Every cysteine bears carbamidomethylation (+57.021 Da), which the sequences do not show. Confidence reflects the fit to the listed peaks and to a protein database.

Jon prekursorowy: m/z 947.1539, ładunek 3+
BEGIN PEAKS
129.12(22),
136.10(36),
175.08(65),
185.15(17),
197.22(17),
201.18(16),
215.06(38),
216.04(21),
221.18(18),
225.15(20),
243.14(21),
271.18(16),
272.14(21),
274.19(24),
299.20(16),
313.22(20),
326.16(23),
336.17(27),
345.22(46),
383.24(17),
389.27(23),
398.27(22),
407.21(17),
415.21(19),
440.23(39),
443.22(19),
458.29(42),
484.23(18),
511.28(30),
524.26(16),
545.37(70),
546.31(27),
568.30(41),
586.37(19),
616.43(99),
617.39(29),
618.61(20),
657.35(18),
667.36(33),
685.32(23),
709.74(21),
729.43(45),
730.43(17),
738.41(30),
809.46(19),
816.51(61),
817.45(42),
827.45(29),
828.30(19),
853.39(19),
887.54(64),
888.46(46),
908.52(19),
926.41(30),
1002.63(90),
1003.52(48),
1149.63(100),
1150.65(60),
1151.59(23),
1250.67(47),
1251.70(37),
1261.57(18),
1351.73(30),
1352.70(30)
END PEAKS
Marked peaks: 136.10 immonium Y | 175.08 y1 | 201.18 b4^2+ | 215.06 a2 | 225.15 b2-H2O | 243.14 b2 | 274.19 y2 | 326.16 b3-H2O | 345.22 y3 | 383.24 b4-H2O | 440.23 b5-H2O or y4-H2O | 458.29 y4 | 511.28 b6-H2O | 545.37 y5 | 546.31 y5 isotope | 568.30 b7-H2O | 586.37 b7 | 616.43 y6 | 617.39 y6 isotope | 657.35 a8 | 667.36 b8-H2O | 685.32 b8 | 709.74 b16^2+ | 729.43 y7 | 730.43 y7 isotope | 738.41 b9-H2O | 809.46 b10-H2O or y17-H2O^2+ | 816.51 y8 | 827.45 b10 | 828.30 b10 isotope | 887.54 y9 | 888.46 y9 isotope | 908.52 b11-H2O | 926.41 b11 | 1002.63 y10 | 1003.52 y10 isotope | 1149.63 y11 | 1150.65 y11 isotope | 1250.67 y12 | 1251.70 y12 isotope | 1261.57 b14 | 1351.73 y13 | 1352.70 y13 isotope
Candidate: ELTGGAGVAAVYDGVGATTFDASLASLAVR
How sure: secure
Calculated monoisotopic mass: 2838.4400 Da; Mass error: -0.0 ppm

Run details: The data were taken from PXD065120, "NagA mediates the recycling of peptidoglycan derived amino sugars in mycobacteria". Sample source (organism): Mycolicibacterium smegmatis. The sample: material: whole cells; medium: Middlebrook 7H9; time: mid-exponential phase (OD600 0.8); genotype: nagA deletion mutant. Enzyme: trypsin. Data acquired on Orbitrap Fusion. Fragment tolerance: 0.5 m/z.